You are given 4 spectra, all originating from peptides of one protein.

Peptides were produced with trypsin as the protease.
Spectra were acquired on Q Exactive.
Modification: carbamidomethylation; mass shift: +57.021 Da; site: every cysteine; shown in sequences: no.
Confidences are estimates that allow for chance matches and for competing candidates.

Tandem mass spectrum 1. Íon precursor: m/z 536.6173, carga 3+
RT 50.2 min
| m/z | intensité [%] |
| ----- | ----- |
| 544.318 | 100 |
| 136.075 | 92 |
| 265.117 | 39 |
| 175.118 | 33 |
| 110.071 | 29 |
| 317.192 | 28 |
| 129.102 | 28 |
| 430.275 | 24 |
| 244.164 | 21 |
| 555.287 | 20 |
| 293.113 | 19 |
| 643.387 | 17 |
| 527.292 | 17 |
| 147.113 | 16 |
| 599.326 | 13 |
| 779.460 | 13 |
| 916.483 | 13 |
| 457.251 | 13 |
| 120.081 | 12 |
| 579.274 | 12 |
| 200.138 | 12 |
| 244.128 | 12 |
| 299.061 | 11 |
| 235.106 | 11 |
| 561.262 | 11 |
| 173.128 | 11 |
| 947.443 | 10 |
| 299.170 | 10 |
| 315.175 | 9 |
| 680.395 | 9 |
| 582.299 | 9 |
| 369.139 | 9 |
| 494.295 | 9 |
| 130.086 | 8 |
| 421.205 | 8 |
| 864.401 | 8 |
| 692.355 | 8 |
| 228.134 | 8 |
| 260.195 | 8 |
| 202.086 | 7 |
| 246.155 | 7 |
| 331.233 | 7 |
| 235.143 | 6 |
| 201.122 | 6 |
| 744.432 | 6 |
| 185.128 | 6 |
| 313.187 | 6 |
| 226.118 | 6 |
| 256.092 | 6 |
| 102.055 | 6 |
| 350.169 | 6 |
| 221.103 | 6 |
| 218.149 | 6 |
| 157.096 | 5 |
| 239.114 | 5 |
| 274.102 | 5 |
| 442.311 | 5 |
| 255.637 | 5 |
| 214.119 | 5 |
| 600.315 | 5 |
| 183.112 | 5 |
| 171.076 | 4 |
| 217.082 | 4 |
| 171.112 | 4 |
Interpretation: KDFTSIGDTVNLAAR (confidence 99%)
Peak assignments:
| m/z | ion |
|---|---|
| 120.081 | imm. F |
| 175.118 | y1+ |
| 226.118 | b2-H2O+ |
| 244.128 | b2+ |
| 246.155 | y2+ |
| 256.092 | internal GDT-H2O |
| 274.102 | internal GDT |
| 299.170 | internal NLA |
| 317.192 | y3+ |
| 430.275 | y4+ |
| 527.292 | y5-NH3+ |
| 544.318 | y5+ |
| 561.262 | b5-H2O+ |
| 579.274 | b5+ |
| 600.315 | y12-H2O++ |
| 643.387 | y6+ |
| 692.355 | b6+ |
| 744.432 | y7+ |
| 864.401 | b8+ |
| 916.483 | y9+ |
| 947.443 | b9-H2O+ |

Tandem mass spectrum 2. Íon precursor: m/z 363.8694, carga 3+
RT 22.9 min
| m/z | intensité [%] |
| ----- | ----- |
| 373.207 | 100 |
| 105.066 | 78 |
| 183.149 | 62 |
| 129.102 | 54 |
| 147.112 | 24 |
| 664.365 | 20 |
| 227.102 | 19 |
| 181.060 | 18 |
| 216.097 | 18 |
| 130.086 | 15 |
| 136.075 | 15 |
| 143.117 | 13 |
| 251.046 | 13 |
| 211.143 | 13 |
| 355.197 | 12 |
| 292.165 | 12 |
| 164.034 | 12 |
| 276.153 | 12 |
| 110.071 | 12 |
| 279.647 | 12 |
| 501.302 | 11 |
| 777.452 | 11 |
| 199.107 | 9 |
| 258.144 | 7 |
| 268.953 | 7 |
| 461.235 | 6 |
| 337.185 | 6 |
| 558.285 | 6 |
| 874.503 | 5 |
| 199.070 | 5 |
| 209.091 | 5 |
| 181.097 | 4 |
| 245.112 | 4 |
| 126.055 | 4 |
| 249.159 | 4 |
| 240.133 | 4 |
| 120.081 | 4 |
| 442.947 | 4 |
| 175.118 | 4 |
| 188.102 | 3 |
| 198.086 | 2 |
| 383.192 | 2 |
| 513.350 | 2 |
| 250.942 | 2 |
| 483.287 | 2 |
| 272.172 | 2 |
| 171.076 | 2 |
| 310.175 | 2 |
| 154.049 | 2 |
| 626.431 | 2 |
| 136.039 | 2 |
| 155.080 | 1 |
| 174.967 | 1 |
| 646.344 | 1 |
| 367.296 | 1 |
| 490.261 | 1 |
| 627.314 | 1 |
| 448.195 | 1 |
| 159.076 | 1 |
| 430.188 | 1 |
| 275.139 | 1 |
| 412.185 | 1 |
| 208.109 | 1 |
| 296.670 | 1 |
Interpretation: SQPIYKPEK (confidence 99%)
Peak assignments:
| m/z | ion |
|---|---|
| 129.102 | y1-H2O+ |
| 130.086 | y1-NH3+ |
| 136.075 | imm. Y |
| 147.112 | y1+ |
| 188.102 | a2+ |
| 198.086 | b2-H2O+ |
| 199.070 | b2-NH3+ |
| 216.097 | b2+ |
| 258.144 | y2-H2O+ |
| 276.153 | y2+ |
| 355.197 | y3-H2O+ |
| 373.207 | y3+ |
| 483.287 | y4-H2O+ |
| 501.302 | y4+ |
| 664.365 | y5+ |
| 777.452 | y6+ |
| 874.503 | y7+ |

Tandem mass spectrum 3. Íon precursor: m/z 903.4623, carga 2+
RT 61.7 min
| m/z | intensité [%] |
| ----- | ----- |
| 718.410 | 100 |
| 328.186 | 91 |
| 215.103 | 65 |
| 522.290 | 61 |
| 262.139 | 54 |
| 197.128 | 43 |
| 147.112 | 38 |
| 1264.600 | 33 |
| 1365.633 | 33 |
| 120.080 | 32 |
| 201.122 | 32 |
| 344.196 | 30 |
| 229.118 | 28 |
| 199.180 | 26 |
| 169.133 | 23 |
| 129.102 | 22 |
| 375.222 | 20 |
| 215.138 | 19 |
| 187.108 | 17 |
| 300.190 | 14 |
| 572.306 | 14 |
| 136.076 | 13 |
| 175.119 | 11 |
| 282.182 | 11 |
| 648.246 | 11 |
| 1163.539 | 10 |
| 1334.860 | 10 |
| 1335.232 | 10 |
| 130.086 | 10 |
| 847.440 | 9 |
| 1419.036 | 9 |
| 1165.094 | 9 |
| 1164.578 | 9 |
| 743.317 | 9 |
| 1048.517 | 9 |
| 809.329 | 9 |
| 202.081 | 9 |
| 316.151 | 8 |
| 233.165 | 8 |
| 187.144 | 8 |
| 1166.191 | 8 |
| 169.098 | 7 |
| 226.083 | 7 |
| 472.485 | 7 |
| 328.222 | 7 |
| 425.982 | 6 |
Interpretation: VDIITTDSNEPVFLDK (confidence 99%)
Peak assignments:
| m/z | ion |
|---|---|
| 120.080 | imm. F |
| 129.102 | y1-H2O+ |
| 130.086 | y1-NH3+ |
| 147.112 | y1+ |
| 169.133 | internal PV-CO |
| 187.108 | a2+ |
| 187.144 | internal IT-CO |
| 197.128 | internal PV |
| 201.122 | internal DI-CO |
| 202.081 | internal SN |
| 215.103 | b2+ |
| 215.138 | internal IT |
| 229.118 | internal DI |
| 262.139 | y2+ |
| 300.190 | a3+ |
| 328.186 | b3+ |
| 328.222 | internal IIT |
| 344.196 | internal PVF |
| 375.222 | y3+ |
| 522.290 | y4+ |
| 572.306 | internal PVFLD |
| 718.410 | y6+ |
| 847.440 | y7+ |
| 1048.517 | y9+ |
| 1163.539 | y10+ |
| 1264.600 | y11+ |
| 1365.633 | y12+ |

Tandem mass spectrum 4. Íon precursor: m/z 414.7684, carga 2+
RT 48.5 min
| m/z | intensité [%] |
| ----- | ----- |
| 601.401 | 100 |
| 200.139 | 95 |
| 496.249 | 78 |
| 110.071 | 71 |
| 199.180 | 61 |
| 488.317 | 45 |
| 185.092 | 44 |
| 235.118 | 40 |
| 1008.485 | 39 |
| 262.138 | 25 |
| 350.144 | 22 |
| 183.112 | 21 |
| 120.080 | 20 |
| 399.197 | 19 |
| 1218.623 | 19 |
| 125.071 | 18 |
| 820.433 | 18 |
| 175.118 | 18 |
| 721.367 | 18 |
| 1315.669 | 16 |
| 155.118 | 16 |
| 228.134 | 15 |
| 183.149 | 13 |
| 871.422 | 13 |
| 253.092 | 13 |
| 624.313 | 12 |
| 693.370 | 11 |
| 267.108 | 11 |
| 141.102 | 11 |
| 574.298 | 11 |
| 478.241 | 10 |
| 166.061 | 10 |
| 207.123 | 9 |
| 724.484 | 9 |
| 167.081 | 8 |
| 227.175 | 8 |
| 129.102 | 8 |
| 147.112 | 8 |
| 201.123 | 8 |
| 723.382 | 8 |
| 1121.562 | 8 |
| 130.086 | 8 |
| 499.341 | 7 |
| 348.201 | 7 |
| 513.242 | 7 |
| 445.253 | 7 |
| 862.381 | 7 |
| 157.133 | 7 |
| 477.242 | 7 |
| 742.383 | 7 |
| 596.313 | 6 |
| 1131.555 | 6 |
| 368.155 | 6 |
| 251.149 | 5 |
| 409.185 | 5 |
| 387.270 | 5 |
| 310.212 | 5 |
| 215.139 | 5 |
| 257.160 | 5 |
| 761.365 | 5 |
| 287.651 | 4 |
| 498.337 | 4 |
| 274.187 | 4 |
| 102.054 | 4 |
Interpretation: NIITLVR (confidence 98%)
Peak assignments:
| m/z | ion |
|---|---|
| 175.118 | y1+ |
| 200.139 | a2+ |
| 228.134 | b2+ |
| 257.160 | y2-NH3+ |
| 274.187 | y2+ |
| 387.270 | y3+ |
| 488.317 | y4+ |
| 601.401 | y5+ |
Apparently also in the isolation window: LIDPPLHEFVPHDK [z=4] - y1+ 147.112, b2+ 227.175, y2+ 262.138, y3+ 399.197, y4+ 496.249, y6+ 742.383, y7+ 871.422, y8+ 1008.485, y10+ 1218.623, y11+ 1315.669

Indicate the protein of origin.
Guanylate cyclase domain-containing protein (HMPREF9195_00536, A0AA87NSV4, Treponema medium).

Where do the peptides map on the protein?
VDIITTDSNEPVFLDK (311-326), SQPIYKPEK (377-385), NIITLVR (504-510), KDFTSIGDTVNLAAR (650-664).

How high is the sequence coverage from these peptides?
Coverage: 47 of 790 residues, 6%.